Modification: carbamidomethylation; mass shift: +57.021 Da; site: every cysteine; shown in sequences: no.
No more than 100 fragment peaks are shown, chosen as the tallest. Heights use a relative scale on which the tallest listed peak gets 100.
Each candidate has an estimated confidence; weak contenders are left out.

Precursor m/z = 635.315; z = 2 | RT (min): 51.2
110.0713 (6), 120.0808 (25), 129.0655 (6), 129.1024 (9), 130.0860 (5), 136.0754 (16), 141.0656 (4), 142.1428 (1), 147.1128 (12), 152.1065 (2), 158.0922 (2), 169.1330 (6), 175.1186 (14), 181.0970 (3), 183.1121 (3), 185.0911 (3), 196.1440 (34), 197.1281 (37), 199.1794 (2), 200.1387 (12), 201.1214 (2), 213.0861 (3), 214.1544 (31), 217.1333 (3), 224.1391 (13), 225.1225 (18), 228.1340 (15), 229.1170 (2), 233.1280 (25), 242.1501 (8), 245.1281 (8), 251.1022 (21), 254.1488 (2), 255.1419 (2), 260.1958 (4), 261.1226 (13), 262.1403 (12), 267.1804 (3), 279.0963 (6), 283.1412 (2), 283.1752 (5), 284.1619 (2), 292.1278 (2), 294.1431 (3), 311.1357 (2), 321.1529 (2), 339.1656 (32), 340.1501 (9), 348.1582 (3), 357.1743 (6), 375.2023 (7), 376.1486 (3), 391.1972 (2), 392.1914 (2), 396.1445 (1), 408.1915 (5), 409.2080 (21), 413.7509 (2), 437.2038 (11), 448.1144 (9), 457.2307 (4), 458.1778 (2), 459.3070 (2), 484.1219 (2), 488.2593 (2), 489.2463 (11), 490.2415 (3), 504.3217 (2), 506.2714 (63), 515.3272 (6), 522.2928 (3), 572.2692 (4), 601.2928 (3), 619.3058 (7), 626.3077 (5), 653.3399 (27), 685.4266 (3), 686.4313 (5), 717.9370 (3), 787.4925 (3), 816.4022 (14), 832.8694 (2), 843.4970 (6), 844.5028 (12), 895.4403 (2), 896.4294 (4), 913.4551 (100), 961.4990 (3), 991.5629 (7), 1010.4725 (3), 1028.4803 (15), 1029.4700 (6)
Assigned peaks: 913.4551 is y7; 506.2714 is y4; 339.1656 is b3-H2O; 214.1544 is a2; 653.3399 is y5; 233.1280 is int. PY-CO; 120.0808 is imm(F); 225.1225 is b2-NH3; 136.0754 is imm(Y); 1028.4803 is y8; 175.1186 is y1; 816.4022 is y6; 261.1226 is int. PY; 224.1391 is b2-H2O; 489.2463 is y4-NH3; 437.2038 is b4-NH3; 340.1501 is b3-NH3; 245.1281 is int. FP; 242.1501 is b2; 357.1743 is b3; 626.3077 is parent-H2O^2; 408.1915 is int. PYF; 457.2307 is y7^2; 896.4294 is y7-NH3; 185.0911 is int. DP-CO; 217.1333 is int. FP-CO; 213.0861 is int. DP; 1010.4725 is y8-H2O; 376.1486 is int. DPY; 895.4403 is y7-H2O; 392.1914 is y3-NH3; 283.1412 is int. YF-CO; 488.2593 is y4-H2O; 158.0922 is y1-NH3; 201.1214 is int. LD-CO; 229.1170 is int. LD; 311.1357 is int. YF
Candidate peptides:
* QLDPYFPFSR [0.99]
Elemental formula: C61H84N14O16 | Theoretical neutral mass: 1268.6190 Da | Neutral mass: 1268.615 Da | Order not shown by the fragments: Q1-L2, P7-S9

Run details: Protein digestion was performed with trypsin. Instrument: Q Exactive, HCD.